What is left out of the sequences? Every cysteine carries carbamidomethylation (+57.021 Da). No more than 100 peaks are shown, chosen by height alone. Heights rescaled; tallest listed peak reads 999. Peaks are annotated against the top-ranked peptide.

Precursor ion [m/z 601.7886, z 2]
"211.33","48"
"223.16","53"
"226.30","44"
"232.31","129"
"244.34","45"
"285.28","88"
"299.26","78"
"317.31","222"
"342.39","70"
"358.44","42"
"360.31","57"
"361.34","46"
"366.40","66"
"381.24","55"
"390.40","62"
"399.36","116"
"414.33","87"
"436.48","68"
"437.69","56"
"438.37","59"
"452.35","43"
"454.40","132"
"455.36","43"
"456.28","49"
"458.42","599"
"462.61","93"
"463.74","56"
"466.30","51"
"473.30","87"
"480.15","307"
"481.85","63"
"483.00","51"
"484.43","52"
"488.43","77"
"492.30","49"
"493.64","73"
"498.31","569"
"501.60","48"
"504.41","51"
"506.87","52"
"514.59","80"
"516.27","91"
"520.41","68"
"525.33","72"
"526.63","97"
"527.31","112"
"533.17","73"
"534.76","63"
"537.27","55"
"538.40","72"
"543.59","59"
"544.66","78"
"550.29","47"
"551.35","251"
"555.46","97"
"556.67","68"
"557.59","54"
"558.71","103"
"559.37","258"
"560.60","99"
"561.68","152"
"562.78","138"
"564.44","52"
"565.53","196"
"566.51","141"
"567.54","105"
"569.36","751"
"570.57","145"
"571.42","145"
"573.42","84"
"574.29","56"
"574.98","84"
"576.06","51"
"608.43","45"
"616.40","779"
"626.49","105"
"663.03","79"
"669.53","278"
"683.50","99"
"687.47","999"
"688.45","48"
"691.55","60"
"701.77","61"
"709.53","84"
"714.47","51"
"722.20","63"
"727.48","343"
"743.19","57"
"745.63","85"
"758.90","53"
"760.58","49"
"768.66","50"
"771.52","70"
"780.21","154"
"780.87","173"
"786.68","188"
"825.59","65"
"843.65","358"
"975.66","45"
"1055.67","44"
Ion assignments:
- y2 +GR, 232.31
- y4 +PE, 458.42
- y5 +T, 559.37
- y6 +G, 616.40
- y7 +A, 687.47
- y8 +V, 786.68
- y9 +G, 843.65
- y13²⁺, 573.42
- b5, 360.31
- b7 +GV, 516.27
- b10 +AGT, 745.63
- y7-H2O, 669.53
- b5-H2O, 342.39
- b6-H2O, 399.36
- b7-H2O, 498.31
- b8-H2O, 569.36
- b9-H2O, 626.49
- b10-H2O, 727.48
- y7 iso1, 688.45
Top hit: GGSGTGVAGTPEGR
Certainty: 99%
Modified residues: none; Theoretical neutral mass: 1201.5687 Da; Backbone bonds with an ion: 8 of 13; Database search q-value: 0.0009; Precursor neutral mass: 1201.563 Da; Specificity: one end was not made by the enzyme

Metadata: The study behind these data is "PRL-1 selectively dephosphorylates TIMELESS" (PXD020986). Species: Drosophila melanogaster. Sample conditions: strain: S2; material: cells, immunoprecipitated gel band. Digestion enzyme: trypsin. Acquired on LTQ Orbitrap Elite with CID. The fragment scans are low resolution (about ±0.5 m/z).